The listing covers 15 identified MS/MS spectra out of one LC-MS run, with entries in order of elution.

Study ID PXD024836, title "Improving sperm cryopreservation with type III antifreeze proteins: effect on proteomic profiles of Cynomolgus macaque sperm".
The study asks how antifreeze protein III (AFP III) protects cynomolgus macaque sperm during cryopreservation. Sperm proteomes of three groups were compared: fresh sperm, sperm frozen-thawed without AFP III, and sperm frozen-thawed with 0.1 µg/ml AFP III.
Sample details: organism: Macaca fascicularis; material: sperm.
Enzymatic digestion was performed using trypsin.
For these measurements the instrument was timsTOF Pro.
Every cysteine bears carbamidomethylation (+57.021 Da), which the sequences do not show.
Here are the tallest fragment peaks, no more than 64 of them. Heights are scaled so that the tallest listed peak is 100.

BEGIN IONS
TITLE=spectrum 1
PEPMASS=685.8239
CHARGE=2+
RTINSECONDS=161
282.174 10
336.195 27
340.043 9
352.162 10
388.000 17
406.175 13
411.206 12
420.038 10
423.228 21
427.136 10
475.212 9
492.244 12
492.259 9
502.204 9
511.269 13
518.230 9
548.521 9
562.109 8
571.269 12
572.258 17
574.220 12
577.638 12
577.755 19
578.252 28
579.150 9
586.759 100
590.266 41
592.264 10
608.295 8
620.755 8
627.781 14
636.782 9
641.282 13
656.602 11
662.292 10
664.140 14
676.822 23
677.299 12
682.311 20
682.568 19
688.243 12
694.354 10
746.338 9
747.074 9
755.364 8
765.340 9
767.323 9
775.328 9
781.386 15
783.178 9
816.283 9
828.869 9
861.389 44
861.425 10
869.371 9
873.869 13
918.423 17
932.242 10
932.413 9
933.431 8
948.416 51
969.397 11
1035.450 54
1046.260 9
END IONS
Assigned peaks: 590.266 y6, 677.299 y7 +S, 861.389 y9 +PS, 948.416 y10 +S, 1035.450 y11 +S, 518.230 y11++, 586.759 y12++ +H, 336.195 b3 +VVH, 423.228 b4 +S, 694.354 b7 +SPS, 781.386 b8 +S, 475.212 y5-H2O, 572.258 y6-H2O, 746.338 y8-H2O, 577.755 y12-H2O++, 578.252 y12-NH3++, 627.781 y13-NH3++, 492.259 b5-H2O, 676.822 prec-H2O++
Proposed sequence: VVHSSPSSPSSDGK
Probability: 90%
Modifications: none; Elemental formula: C56H91N17O23; Theoretical neutral mass: 1369.6474 Da; Share of listed intensity explained: 51%; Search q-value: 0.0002; Neutral mass: 1369.633 Da

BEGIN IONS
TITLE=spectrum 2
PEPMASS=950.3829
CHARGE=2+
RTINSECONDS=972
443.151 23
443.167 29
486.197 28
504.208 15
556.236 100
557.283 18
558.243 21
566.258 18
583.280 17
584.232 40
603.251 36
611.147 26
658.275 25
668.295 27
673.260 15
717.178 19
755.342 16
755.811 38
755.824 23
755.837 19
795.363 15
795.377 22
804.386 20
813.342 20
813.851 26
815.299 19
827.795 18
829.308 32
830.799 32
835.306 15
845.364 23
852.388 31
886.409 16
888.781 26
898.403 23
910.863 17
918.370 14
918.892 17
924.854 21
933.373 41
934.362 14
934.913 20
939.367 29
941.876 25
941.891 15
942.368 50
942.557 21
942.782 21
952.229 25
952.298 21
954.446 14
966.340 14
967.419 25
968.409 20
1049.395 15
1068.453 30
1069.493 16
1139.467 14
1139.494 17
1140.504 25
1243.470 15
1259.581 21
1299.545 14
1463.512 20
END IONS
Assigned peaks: 566.258 y4, 795.377 y6 +QT, 852.388 y7 +G, 934.362 b8, 584.232 b5-H2O, 815.299 b7-H2O, 941.891 prec-NH3++
Proposed sequence: EM[Oxidation]DPICATNGQTYNNR
Probability: 90%
Modifications: oxidation on M2; Elemental formula: C75H118N24O30S2; Theoretical neutral mass: 1898.7887 Da; Share of listed intensity explained: 11%; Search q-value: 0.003; Neutral mass: 1898.751 Da

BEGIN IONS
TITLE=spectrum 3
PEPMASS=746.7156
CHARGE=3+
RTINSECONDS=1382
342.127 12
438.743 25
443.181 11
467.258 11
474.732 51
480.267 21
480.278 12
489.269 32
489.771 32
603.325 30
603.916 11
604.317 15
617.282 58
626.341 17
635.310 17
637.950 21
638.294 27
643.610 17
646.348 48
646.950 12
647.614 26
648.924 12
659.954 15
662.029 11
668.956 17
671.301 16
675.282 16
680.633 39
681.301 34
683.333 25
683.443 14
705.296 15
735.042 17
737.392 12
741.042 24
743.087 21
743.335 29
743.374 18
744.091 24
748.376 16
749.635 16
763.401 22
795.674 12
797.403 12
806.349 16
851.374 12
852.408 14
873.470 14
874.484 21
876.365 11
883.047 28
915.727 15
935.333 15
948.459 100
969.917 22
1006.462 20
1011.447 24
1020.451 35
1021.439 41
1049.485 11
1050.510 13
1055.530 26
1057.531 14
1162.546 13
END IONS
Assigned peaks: 646.348 y6, 873.470 y8 +QV, 1162.546 y10 +EC, 1055.530 y19++, 626.341 b6, 763.401 b7 +H, 438.743 b8++ +I, 489.269 b9++ +T, 603.325 b11++ +VE, 683.333 b12++ +C, 480.278 b5-NH3, 480.267 b9-H2O++, 741.042 prec-NH3+++, 635.310 int PSALEH, 489.771 b9++ M+1
Proposed sequence: KPSALEHITVECQVGNVTQK
Probability: 90%
Modifications: only the fixed ones; Elemental formula: C95H160N28O32S; Theoretical neutral mass: 2237.1474 Da; Share of listed intensity explained: 26%; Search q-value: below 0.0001; Neutral mass: 2237.125 Da

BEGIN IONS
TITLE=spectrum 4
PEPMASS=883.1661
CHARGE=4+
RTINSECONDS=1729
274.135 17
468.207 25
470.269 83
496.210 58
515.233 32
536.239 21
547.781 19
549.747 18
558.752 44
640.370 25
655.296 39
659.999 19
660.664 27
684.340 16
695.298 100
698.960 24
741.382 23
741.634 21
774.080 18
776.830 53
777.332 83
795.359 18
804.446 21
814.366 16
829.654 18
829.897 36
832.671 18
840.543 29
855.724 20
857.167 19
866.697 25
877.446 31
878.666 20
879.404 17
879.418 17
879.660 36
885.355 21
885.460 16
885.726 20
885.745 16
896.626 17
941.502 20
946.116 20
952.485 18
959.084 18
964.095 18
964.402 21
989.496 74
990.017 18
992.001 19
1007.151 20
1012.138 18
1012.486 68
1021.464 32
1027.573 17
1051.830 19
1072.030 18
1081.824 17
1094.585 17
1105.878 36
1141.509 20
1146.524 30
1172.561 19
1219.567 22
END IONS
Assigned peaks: 470.269 y4, 640.370 y6 +AV, 1094.585 y10, 547.781 y10++, 989.496 y19++, 659.999 y19+++, 946.116 y27+++, 1012.138 y29+++ +PT, 496.210 b5, 795.359 b8 +PTT, 515.233 b10++ +PH, 558.752 b11++ +S, 695.298 b14++ +ASD, 776.830 b15++ +Y, 655.296 b19+++, 1146.524 b22++ +SLQ, 964.095 b28+++, 777.332 b8-H2O, 549.747 b11-H2O++, 878.666 prec-H2O++++, 274.135 int SVS
Proposed sequence: SEAAHPTTPHSASDYPQSVSLQSGPGHYAVPTPR
Probability: 90%
Modifications: none; Elemental formula: C153H229N45O52; Theoretical neutral mass: 3528.6658 Da; Share of listed intensity explained: 45%; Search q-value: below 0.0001; Neutral mass: 3528.635 Da

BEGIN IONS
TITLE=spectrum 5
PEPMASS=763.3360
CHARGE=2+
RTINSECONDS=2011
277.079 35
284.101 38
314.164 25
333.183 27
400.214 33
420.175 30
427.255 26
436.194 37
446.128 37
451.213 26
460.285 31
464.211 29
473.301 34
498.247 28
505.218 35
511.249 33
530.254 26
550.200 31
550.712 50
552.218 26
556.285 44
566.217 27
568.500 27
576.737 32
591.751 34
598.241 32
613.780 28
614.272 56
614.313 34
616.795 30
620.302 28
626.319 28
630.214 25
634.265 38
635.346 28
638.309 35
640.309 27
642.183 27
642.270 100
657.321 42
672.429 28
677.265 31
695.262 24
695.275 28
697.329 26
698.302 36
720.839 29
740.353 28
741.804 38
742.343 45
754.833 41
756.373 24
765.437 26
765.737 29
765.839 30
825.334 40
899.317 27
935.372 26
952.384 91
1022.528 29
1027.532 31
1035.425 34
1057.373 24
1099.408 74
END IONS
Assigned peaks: 695.275 y5, 952.384 y7 +EQ, 1099.408 y8 +M[Oxidation], 550.200 y8++, 642.270 y10++ +AL, 314.164 b3 +ELA, 427.255 b4 +L, 677.265 y5-H2O, 935.372 y7-NH3, 598.241 y9-NH3++, 556.285 b5-H2O, 754.833 prec-NH3++
Proposed sequence: ELALM[Oxidation]EQEMMER
Probability: 90%
Modifications: oxidation on M5; Elemental formula: C61H104N16O23S3; Theoretical neutral mass: 1524.6622 Da; Share of listed intensity explained: 25%; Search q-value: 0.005; Neutral mass: 1524.657 Da

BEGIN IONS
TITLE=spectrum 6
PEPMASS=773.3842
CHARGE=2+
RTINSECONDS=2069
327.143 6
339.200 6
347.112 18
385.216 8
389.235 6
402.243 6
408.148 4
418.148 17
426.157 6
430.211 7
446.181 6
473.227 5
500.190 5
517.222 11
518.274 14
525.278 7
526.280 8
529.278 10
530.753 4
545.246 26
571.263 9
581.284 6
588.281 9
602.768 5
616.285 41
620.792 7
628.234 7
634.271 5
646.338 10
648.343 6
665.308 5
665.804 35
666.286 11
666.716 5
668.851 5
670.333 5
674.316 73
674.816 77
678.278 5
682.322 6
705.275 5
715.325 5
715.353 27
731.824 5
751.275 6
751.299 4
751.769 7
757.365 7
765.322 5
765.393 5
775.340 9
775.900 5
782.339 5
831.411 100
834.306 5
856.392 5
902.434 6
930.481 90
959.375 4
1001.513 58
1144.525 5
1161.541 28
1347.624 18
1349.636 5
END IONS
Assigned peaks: 389.235 y3 +LEK, 518.274 y4 +E, 646.338 y5 +Q, 831.411 y7 +GQ, 930.481 y8 +V, 1001.513 y9 +A, 1161.541 y10 +C, 581.284 y10++, 1347.624 y11 +W, 674.316 y11++, 385.216 b3 +VVW, 545.246 b4 +C, 616.285 b5 +A, 715.353 b6 +V, 757.365 y6-NH3, 1144.525 y10-NH3, 665.308 y11-H2O++, 665.804 y11-NH3++, 715.325 y12-NH3++, 347.112 int WC, 418.148 int WCA, 446.181 int VWC, 674.816 y11++ M+1
Proposed sequence: VVWCAVGQQELEK
Probability: 99%
Modifications: only the fixed ones; Elemental formula: C68H108N18O21S; Theoretical neutral mass: 1544.7657 Da; Share of listed intensity explained: 73%; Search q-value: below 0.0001; Neutral mass: 1544.754 Da

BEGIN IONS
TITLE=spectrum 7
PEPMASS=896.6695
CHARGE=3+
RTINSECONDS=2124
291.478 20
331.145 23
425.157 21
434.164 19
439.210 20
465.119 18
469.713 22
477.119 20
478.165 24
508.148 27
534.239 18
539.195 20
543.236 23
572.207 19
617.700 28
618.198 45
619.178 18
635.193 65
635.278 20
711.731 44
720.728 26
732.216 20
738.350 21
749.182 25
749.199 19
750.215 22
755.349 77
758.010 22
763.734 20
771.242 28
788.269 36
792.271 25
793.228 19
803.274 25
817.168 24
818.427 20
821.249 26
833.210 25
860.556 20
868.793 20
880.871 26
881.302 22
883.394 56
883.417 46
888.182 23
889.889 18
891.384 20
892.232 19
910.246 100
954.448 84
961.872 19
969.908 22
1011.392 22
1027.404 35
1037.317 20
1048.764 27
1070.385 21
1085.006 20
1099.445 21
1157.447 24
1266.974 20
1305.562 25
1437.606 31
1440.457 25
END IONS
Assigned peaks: 439.210 y3 +YEK, 755.349 y6 +STQ, 883.417 y7 +Q, 954.448 y8 +A, 543.236 y9++ +M, 1305.562 y11 +GY, 889.889 y16++, 969.908 y17++ +C, 1027.404 y18++ +D, 635.193 b5, 750.215 b6 +D, 910.246 b7 +C, 1440.457 b13, 534.239 y9-H2O++, 880.871 y16-H2O++, 732.216 b6-H2O, 892.232 b7-H2O
Proposed sequence: DTCEEDCPGSTMGYMAQSTQYEK
Probability: 90%
Modifications: only the fixed ones; Elemental formula: C107H162N28O45S4; Theoretical neutral mass: 2687.0132 Da; Share of listed intensity explained: 36%; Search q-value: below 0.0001; Neutral mass: 2686.987 Da

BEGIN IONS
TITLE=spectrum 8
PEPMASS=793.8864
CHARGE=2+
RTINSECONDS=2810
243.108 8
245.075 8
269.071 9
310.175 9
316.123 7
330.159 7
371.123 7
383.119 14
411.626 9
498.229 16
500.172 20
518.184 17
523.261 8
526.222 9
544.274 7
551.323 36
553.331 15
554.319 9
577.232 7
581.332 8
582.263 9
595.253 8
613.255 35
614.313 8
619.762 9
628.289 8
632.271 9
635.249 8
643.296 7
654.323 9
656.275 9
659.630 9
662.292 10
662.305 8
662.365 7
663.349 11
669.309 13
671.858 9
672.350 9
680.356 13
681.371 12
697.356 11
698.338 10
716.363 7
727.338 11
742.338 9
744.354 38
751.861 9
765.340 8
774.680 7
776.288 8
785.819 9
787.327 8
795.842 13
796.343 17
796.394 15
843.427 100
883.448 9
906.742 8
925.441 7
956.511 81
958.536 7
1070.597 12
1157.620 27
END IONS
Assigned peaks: 551.323 y5, 680.356 y6 +E, 843.427 y7 +Y, 956.511 y8 +I, 671.858 y11++ +WSL, 245.075 b2 +DE, 518.184 b4 +WS, 744.354 b6 +LI, 662.365 y6-H2O, 663.349 y6-NH3, 500.172 b4-H2O, 613.255 b5-H2O, 662.305 b11-H2O++
Proposed sequence: DEWSLIYEPAHVK
Probability: 90%
Modifications: none; Elemental formula: C74H107N17O22; Theoretical neutral mass: 1585.7777 Da; Share of listed intensity explained: 43%; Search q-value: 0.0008; Neutral mass: 1585.758 Da

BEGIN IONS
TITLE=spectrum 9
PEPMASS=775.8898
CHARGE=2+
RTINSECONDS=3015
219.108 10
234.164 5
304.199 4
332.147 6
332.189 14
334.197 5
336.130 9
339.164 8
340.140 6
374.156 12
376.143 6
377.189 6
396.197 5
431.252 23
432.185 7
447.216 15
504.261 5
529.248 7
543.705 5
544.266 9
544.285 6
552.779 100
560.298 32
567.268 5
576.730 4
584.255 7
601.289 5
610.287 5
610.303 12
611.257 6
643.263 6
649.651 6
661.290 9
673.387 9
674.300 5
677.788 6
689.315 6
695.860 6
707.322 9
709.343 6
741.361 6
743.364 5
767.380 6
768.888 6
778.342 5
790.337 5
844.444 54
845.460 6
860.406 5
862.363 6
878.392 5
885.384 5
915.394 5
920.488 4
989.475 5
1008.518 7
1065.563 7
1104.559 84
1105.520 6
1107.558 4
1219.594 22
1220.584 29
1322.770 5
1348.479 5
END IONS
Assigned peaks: 431.252 y4, 560.298 y5 +E, 673.387 y6 +L, 844.444 y8 +GN, 504.261 y9++ +Y, 1104.559 y10 +P, 552.779 y10++, 1219.594 y11 +D, 610.303 y11++, 219.108 b2 +AF, 332.189 b3 +L, 447.216 b4 +D, 544.285 b5 +P, 707.322 b6 +Y, 878.392 b8 +GN, 544.266 y10-NH3++, 601.289 y11-H2O++, 689.315 b6-H2O, 860.406 b8-H2O, 304.199 a3, 767.380 prec-NH3++, 432.185 int PYGN
Proposed sequence: AFLDPYGNLEQVGK
Probability: 90%
Modifications: none; Elemental formula: C71H107N17O22; Theoretical neutral mass: 1549.7777 Da; Share of listed intensity explained: 62%; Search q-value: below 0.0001; Neutral mass: 1549.765 Da

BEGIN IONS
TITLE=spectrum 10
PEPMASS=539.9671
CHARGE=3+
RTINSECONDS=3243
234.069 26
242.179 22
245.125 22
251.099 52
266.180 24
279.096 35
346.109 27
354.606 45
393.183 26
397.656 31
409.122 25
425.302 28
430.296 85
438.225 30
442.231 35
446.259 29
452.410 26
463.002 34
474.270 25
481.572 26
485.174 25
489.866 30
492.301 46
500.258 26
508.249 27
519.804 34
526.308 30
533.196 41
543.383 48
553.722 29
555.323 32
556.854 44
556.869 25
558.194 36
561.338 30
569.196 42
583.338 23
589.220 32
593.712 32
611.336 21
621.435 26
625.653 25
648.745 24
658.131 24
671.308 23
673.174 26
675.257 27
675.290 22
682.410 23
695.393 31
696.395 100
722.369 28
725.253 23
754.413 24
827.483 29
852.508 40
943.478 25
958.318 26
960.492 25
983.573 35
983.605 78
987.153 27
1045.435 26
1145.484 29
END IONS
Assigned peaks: 430.296 y4, 543.383 y5 +I, 983.605 y9, 492.301 y9++, 695.393 y12++ +YDK
Proposed sequence: IDYDKPETLILGLK
Probability: 90%
Modifications: none; Elemental formula: C75H124N16O23; Theoretical neutral mass: 1616.9025 Da; Share of listed intensity explained: 14%; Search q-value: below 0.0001; Neutral mass: 1616.879 Da

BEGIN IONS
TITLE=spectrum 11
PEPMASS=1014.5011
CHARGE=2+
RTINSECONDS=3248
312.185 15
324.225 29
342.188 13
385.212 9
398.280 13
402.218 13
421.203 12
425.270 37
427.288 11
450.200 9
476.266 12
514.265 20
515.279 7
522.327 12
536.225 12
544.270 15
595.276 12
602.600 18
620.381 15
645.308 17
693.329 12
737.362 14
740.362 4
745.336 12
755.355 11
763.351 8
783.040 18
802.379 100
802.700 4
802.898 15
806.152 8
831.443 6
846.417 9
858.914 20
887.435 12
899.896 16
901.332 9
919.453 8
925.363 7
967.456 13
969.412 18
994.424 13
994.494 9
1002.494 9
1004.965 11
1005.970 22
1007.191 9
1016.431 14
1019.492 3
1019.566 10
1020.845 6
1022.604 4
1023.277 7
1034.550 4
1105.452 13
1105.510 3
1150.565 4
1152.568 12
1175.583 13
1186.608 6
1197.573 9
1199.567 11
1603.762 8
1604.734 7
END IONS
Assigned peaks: 476.266 y4, 1197.573 y10, 1603.762 y14, 802.379 y14++, 858.914 y15++ +L, 312.185 b3 +TPL, 425.270 b4 +L, 522.327 b5 +P, 831.443 b8 +PPD, 994.494 b9 +Y, 919.453 y8-H2O, 745.336 y13-NH3++, 324.225 int PLL
Proposed sequence: TPLLPPPDYPQTMTSEIK
Probability: 90%
Modifications: none; Elemental formula: C92H146N20O29S; Theoretical neutral mass: 2027.0285 Da; Share of listed intensity explained: 34%; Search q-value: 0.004; Neutral mass: 2026.988 Da

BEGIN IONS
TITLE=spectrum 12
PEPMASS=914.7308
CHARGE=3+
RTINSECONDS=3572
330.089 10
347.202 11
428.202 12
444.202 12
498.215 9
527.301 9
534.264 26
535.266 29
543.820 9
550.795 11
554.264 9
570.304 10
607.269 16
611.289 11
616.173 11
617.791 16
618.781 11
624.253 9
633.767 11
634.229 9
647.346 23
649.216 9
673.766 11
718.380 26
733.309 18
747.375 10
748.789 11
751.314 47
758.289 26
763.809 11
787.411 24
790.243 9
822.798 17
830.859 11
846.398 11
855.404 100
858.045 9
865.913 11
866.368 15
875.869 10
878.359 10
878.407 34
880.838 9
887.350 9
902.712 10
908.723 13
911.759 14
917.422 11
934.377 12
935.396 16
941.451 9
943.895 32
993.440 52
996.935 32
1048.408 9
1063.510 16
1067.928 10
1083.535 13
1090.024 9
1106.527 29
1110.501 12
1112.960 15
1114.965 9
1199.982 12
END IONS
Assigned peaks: 534.264 y4, 647.346 y5 +L, 718.380 y6 +A, 878.407 y7 +C, 993.440 y8 +D, 1106.527 y9 +L, 617.791 y10++ +Q, 444.202 b5, 607.269 b6 +Y, 751.314 b8 +GS, 935.396 b10 +PS, 733.309 b8-H2O, 908.723 prec-H2O+++
Proposed sequence: VGTADYGSPSDQSDQQLDCALDLMR
Probability: 90%
Modifications: only the fixed ones; Elemental formula: C111H176N32O45S2; Theoretical neutral mass: 2741.1909 Da; Share of listed intensity explained: 31%; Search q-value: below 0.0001; Neutral mass: 2741.171 Da

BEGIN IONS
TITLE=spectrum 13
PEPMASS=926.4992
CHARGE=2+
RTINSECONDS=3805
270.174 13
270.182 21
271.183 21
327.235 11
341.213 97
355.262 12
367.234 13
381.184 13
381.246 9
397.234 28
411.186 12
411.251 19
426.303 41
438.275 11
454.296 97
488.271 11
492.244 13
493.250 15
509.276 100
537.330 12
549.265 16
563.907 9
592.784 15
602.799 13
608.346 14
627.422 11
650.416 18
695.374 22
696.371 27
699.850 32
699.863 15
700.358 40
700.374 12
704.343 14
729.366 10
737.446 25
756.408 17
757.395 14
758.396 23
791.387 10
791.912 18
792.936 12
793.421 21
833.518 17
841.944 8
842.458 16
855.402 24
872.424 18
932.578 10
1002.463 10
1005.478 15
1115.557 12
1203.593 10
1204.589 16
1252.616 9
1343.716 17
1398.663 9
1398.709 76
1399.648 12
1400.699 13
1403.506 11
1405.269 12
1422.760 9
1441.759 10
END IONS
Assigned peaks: 509.276 y4, 608.346 y5 +V, 695.374 y6 +S, 855.402 y7 +C, 1002.463 y8 +F, 1115.557 y9 +I, 1398.709 y12 +PVS, 699.863 y12++, 756.408 y13++ +I, 791.912 y14++ +A, 270.182 b3 +GLV, 341.213 b4 +A, 454.296 b5 +I, 650.416 b7 +PV, 737.446 b8 +S, 1343.716 b13, 492.244 y4-NH3, 549.265 y9-H2O++, 592.784 y10-H2O++, 1422.760 b14-H2O, 426.303 a5, 381.246 int VAIP
Proposed sequence: GLVAIPVSIFCSVPHQK
Probability: 99%
Modifications: only the fixed ones; Elemental formula: C85H138N22O22S; Theoretical neutral mass: 1851.0077 Da; Share of listed intensity explained: 52%; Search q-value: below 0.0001; Neutral mass: 1850.984 Da

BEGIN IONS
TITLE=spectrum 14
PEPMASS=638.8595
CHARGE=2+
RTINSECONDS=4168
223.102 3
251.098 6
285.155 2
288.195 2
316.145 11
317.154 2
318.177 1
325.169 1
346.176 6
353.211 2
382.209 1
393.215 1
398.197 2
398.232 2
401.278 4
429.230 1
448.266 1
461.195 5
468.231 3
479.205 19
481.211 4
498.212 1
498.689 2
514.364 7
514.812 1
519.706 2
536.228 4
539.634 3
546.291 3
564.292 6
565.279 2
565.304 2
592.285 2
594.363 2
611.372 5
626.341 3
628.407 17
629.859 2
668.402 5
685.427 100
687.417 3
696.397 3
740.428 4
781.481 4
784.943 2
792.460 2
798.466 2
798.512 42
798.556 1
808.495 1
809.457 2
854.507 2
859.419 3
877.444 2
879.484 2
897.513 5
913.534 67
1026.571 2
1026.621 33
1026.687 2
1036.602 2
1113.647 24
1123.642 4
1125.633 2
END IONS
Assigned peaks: 288.195 y2 +LR, 401.278 y3 +L, 514.364 y4 +L, 628.407 y5 +N, 685.427 y6 +G, 798.512 y7 +I, 913.534 y8 +D, 1026.621 y9 +L, 1113.647 y10 +S, 251.098 b2 +YS, 479.205 b4 +LD, 592.285 b5 +I, 611.372 y5-NH3, 668.402 y6-NH3, 781.481 y7-NH3, 448.266 y8-H2O++, 346.176 b3-H2O, 461.195 b4-H2O, 859.419 b8-NH3, 223.102 a2, 564.292 a5, 629.859 prec-H2O++, 316.145 int SLD, 398.232 int IGNL, 429.230 int SLDI
Proposed sequence: YSLDIGNLLLR
Probability: 99%
Modifications: none; Elemental formula: C58H97N15O17; Theoretical neutral mass: 1275.7187 Da; Share of listed intensity explained: 81%; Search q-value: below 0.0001; Neutral mass: 1275.704 Da

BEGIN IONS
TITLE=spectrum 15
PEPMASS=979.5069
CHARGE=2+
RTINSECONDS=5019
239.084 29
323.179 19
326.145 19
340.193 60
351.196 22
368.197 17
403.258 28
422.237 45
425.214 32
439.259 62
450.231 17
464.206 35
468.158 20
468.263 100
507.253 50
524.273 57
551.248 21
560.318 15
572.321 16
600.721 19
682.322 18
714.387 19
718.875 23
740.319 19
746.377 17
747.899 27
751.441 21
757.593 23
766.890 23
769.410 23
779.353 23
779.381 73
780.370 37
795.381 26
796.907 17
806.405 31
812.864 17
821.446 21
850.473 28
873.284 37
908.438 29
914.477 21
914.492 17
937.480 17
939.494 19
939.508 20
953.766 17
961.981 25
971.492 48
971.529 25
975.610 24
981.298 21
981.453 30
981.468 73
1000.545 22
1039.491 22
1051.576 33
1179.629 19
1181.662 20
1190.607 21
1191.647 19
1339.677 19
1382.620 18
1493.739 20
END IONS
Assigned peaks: 464.206 y4, 682.322 y6 +FA, 779.381 y7 +P, 1190.607 y11, 746.377 y14++ +GPF, 368.197 b4, 524.273 b6 +VG, 1051.576 b11, 1179.629 b12 +Q, 450.231 b5-NH3, 507.253 b6-NH3, 340.193 a4
Proposed sequence: GPNVVGPFGLLQPFADAMK
Probability: 90%
Modifications: none; Elemental formula: C91H140N22O24S; Theoretical neutral mass: 1957.0132 Da; Share of listed intensity explained: 23%; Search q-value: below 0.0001; Neutral mass: 1956.999 Da